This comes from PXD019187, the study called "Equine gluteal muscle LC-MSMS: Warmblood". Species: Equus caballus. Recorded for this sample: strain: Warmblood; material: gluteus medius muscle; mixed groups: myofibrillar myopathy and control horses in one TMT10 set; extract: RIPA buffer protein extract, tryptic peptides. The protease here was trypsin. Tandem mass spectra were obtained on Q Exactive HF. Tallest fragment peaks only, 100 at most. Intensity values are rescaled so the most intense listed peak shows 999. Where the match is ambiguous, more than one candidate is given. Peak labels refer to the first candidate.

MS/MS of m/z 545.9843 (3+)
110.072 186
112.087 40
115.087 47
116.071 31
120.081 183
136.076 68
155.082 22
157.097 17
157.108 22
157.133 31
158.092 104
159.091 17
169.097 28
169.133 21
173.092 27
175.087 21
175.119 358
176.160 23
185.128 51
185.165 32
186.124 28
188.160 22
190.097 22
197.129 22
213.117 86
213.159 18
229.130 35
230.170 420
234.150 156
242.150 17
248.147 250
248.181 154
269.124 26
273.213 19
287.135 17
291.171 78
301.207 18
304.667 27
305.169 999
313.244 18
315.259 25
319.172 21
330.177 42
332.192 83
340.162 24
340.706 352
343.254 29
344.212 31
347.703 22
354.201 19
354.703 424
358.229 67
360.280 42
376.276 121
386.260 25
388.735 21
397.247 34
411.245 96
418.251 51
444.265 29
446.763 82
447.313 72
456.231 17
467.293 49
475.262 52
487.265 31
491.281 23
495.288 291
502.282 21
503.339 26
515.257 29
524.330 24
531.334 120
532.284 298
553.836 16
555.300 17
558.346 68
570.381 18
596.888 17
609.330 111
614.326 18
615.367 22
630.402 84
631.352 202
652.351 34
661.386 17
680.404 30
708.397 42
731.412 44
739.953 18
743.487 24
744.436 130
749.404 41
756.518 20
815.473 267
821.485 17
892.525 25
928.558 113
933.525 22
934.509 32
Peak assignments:
y1	175.119
y5	475.262
y6	532.284
y7	631.352
y8	744.436
y9	815.473
y10	928.558
b1	301.207
b2	358.229
b3	495.288
b3++	248.147
b4	609.330
b4++	305.169
b5	708.397
b5++	354.703
b6	821.485
b6++	411.245
b7	892.525
b7++	446.763
y1-H2O	157.108
y1-NH3	158.092
y2-NH3	229.130
y3-NH3	330.177
y6-NH3	515.257
y7-NH3	614.326
a1	273.213
a3	467.293
a5	680.404
internal-AT-H2O	155.082
internal-VG	157.097
internal-IA-CO	157.133
internal-AT	173.092
internal-IA	185.128
internal-VI-CO	185.165
internal-VI	213.159
internal-GGAT	287.135
immonium H	110.072
immonium R-NH3	112.087
cleaved tag	230.170
Leading candidate: [TMT6plex]-AGHNVIALVGGATAR
Assignment confidence: 99%
Other candidates: n/a
Modified residues: a TMT 6/10/11-plex tag on the N-terminus
Molecular formula: C68[13C]4H123N22[15N]O20
Matched intensity: 64%
Backbone bonds with an ion: 11 of 14
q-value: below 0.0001
Protein match: Tyrosine--tRNA ligase (YARS2, A0A9L0QZW0)
Protein's organism: Equus caballus
Precursor neutral mass: 1634.931 Da